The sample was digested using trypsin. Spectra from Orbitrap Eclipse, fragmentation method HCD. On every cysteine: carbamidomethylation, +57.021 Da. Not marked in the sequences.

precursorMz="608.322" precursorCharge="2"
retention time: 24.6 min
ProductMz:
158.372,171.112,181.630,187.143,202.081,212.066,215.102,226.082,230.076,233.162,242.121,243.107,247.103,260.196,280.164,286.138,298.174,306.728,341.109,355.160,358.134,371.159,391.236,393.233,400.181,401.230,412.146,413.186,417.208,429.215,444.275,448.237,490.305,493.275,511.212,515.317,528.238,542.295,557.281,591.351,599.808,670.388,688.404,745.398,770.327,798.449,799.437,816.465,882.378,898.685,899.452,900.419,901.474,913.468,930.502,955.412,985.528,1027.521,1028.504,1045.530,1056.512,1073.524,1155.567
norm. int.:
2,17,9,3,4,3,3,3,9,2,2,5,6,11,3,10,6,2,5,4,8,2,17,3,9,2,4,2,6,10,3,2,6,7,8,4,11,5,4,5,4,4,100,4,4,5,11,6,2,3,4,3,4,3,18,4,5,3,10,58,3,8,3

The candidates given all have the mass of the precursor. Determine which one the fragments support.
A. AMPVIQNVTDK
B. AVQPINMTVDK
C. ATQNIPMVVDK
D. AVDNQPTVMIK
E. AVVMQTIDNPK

D, sequence AVDNQPTVMIK.

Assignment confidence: very high, 99%
Ions assigned: b2 171.112 | DN-CO internal 202.081 | VD internal 215.102 | DN internal 230.076 | NQ internal 243.107 | y2 260.196 | PTV-H2O internal 280.164 | b3 286.138 | PTV internal 298.174 | DNQ internal 358.134 | y3 391.236 | b4 400.181 | PTVM internal 429.215 | y4 490.305 | b5-NH3 511.212 | b5 528.238 | PTVMI internal 542.295 | y5 591.351 | prec-NH3++ 599.808 | y6-H2O 670.388 | y6 688.404 | y7-H2O 798.449 | y7-NH3 799.437 | y7 816.465 | y8 930.502 | y9-H2O 1027.521 | y9-NH3 1028.504 | y9 1045.530